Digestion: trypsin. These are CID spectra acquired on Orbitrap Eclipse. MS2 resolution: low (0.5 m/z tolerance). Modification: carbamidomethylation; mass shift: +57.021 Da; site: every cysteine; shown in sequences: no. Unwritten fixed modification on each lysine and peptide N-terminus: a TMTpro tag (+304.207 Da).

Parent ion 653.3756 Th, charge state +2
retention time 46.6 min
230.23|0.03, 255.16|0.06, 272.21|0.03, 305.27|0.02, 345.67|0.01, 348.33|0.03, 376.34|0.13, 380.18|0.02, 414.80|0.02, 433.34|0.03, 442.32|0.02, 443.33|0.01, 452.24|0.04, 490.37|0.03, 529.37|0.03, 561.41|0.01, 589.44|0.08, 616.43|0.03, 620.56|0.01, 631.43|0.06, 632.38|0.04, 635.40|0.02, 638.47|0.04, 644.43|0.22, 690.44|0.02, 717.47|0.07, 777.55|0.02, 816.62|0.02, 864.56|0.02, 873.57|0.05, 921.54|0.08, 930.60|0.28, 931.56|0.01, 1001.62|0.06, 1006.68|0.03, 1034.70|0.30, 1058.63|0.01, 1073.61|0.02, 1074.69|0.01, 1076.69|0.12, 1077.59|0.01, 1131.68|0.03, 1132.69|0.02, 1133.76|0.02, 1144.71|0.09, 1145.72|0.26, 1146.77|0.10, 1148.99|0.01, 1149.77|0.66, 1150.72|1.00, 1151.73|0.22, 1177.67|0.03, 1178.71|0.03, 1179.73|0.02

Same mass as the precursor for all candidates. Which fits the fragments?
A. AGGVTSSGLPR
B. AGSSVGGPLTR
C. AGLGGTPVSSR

Answer: A

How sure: 0.99
Ion assignments: y2-NH3 255.16, y2 272.21, a1 348.33, b1 376.34, b2 433.34, y4 442.32, b3 490.37, y5 529.37, b4 589.44, y6 616.43, precursor-H2O 2+ 644.43, b5 690.44, y7 717.47, b6 777.55, b7 864.56, y9 873.57, b8 921.54, y10 930.60, y10 13C 931.56, a9 1006.68, b9 1034.70, b10 1131.68, b10 13C 1132.69